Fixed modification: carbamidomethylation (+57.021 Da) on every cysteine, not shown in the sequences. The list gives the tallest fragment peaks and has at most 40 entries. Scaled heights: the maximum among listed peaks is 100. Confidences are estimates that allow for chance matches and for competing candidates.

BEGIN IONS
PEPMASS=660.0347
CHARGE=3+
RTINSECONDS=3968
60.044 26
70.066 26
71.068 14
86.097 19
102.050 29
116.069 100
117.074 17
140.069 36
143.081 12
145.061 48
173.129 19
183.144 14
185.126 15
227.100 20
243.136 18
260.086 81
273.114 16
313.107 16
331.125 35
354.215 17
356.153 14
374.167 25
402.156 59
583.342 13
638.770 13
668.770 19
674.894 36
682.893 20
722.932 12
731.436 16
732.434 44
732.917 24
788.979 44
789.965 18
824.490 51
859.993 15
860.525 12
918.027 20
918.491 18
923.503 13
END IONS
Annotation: a1 = 60.044, Imm-P = 70.066, Imm-L/I = 86.097, y1 = 116.069, y1 13C = 117.074, AA internal = 143.081, b2 = 145.061, y2-H2O = 227.100, b3 = 260.086, b4 = 331.125, PQK internal = 354.215, a5 = 374.167, b5 = 402.156, y12++ = 682.893, y13++ = 732.434, y14++ = 788.979, y15++ = 824.490, b18-NH3++ = 923.503
Candidates, best first:
- SGDAAIVTVRPQKPLSIEP	0.90
Elemental formula: C87H148N24O28
Calculated monoisotopic mass: 1977.0895 Da
Precursor mass error: -3.6 ppm
Backbone bonds with an ion: 7 of 18
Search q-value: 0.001
Source protein: Elongation factor 1-alpha (tef1A, I3R1H3)
Protein's organism: Haloferax mediterranei
Termini: one end was not made by the enzyme
Residues the ladder does not order: S1-G2, T8-E18

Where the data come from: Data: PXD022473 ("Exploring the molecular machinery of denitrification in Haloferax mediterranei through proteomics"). Sample organism: Haloferax mediterranei ATCC 33500. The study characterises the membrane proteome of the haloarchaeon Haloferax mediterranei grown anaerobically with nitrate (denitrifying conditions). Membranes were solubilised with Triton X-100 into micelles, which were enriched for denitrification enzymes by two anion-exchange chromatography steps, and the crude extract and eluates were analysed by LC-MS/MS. Recorded for this sample: strain: R-4 (ATCC 33500); material: membrane fraction (detergent micelles); genotype: wild type; treatment: anaerobic with 50 mM nitrate (denitrifying); time: 6 days anaerobic incubation; medium: 20% salt water with 0.5% yeast extract; extract: Triton X-100 solubilised membrane proteins; method: reversed-phase peptide LC, positive ESI QTOF, Auto MS/MS. The proteins underwent trypsin digestion. The fragmentation method was CID.